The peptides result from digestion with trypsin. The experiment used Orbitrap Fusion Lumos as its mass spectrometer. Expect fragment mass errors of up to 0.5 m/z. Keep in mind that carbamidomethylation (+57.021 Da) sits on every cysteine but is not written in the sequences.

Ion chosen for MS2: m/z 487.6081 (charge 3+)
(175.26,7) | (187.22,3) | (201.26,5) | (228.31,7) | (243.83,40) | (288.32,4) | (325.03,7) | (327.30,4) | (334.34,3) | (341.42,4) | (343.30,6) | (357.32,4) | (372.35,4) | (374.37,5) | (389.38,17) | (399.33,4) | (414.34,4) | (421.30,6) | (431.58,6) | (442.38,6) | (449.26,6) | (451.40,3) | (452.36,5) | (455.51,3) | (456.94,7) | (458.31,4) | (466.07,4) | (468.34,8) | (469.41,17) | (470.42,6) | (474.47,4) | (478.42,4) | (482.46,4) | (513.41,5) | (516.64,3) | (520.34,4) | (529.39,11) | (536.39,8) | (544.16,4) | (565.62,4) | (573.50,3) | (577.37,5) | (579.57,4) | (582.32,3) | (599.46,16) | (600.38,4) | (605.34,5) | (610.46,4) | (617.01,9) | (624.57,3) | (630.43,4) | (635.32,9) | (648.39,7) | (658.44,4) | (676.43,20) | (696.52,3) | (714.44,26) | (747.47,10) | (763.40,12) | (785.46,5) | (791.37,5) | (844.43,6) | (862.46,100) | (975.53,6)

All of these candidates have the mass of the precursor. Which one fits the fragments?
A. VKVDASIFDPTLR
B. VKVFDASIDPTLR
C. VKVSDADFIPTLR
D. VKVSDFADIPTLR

VKVSDFADIPTLR, listed as D. b and y ions with a match: 16 for A, 14 for B, 15 for C and 20 for D.

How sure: 0.99
Marked peaks: 175.26 = y(1) +R | 288.32 = y(2) +L | 389.38 = y(3) +T | 243.83 = y(4)++ +P | 599.46 = y(5) +I | 714.44 = y(6) +D | 785.46 = y(7) +A | 228.31 = b(2) +VK | 327.30 = b(3) +V | 414.34 = b(4) +S | 529.39 = b(5) +D | 676.43 = b(6) +F | 747.47 = b(7) +A | 374.37 = b(7)++ | 862.46 = b(8) +D | 975.53 = b(9) +I | 468.34 = y(4)-H2O | 469.41 = y(4)-NH3 | 658.44 = b(6)-H2O | 635.32 = b(12)-H2O++ or b(12)-NH3++ | 470.42 = y(4)-NH3 isotope | 600.38 = y(5) isotope